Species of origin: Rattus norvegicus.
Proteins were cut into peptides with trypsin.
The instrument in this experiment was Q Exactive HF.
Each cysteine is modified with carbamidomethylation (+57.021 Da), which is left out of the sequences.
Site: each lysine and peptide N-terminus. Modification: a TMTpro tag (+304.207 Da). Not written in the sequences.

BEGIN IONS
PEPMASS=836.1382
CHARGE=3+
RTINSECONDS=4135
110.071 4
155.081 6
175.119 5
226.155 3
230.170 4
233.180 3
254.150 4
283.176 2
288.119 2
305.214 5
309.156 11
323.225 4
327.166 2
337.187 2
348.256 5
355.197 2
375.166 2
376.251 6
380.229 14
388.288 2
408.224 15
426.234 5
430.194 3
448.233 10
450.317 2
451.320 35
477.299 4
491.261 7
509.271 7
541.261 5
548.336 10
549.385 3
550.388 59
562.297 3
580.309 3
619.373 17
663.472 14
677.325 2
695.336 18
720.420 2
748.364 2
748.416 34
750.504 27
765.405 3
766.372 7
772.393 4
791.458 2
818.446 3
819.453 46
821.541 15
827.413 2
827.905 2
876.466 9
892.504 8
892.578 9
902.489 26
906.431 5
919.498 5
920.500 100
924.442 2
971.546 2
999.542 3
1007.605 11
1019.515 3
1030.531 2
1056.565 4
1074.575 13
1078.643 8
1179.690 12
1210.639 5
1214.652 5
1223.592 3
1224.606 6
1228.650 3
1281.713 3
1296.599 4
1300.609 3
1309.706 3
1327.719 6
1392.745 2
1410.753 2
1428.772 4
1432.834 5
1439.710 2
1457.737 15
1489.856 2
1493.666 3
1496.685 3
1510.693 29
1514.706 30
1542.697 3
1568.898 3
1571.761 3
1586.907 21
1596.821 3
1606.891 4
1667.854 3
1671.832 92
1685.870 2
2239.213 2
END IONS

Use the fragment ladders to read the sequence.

The precursor at m/z 836.1382 with charge 3+ has a neutral mass of 2505.393 Da.

In the y series, reading runs from the C-terminus and begins at water plus a proton (19.018):
y1 451.320: +432.302 = K(+304.21)
y2 550.388: +99.068 = V
y3 663.472: +113.084 = L/I
y4 750.504: +87.032 = S
y5 821.541: +71.037 = A
y6 892.578: +71.037 = A
y7 1007.605: +115.027 = D
y8 1078.643: +71.038 = A
y9 1179.690: +101.047 = T
y 1432.834: +253.144 = a mass that would fit P + R
y 1489.856: +57.022 = G
y 1586.907: +97.051 = P
How far from the last y ion to MH+? 919.49 = an unassigned stretch

The b ions, taken from the N-terminus, build up from a proton (1.007):
b1 376.251: +375.244 = A with the terminal +304.21
b2 477.299: +101.048 = T
b3 548.336: +71.037 = A
b4 619.373: +71.037 = A
b5 748.416: +129.043 = E
b6 819.453: +71.037 = A
b7 920.500: +101.047 = T
b9 1074.575: +154.075 = a mass that would fit G + P
b11 1228.650: +154.075 = a mass that would fit G + P
b12 1327.719: +99.069 = V
b13 1428.772: +101.053 = T
b 1685.870: +257.098 = a mass that would fit A + W, or C(+57.02) + P, or E + Q

These steps get as far as ATAAEATPG{154.075}VTADAASLVK, leaving the gaps open. L stands for leucine or isoleucine, which have the same mass.

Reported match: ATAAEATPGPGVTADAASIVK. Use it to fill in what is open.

PG weighs 154.074, for the gap of 154.075.
Peptide mass: 2505.394 Da (calculated).

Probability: 99%
Peak assignments: 451.320 y1, 550.388 y2, 663.472 y3, 750.504 y4, 821.541 y5, 892.578 y6, 1007.605 y7, 1078.643 y8, 1179.690 y9, 1432.834 y12, 1489.856 y13, 1586.907 y14, 376.251 b1, 477.299 b2, 548.336 b3, 619.373 b4, 748.416 b5, 819.453 b6, 920.500 b7, 1074.575 b9, 1228.650 b11, 1327.719 b12, 1428.772 b13, 1685.870 b16, 1568.898 y14-H2O, 902.489 b7-H2O, 999.542 b8-H2O, 1056.565 b9-H2O, 1210.639 b11-H2O, 1309.706 b12-H2O, 1410.753 b13-H2O, 1596.821 b15-H2O, 1667.854 b16-H2O, 348.256 a1, 720.420 a5, 791.458 a6, 892.504 a7, 155.081 PG internal, 254.150 PGV internal, 288.119 TAD internal, 309.156 PGPG internal, 327.166 ATPG internal, 355.197 PGVT internal, 408.224 PGPGV internal, 426.234 PGVTA internal, 509.271 PGPGVT internal, 541.261 PGVTAD internal, 305.214 whole tag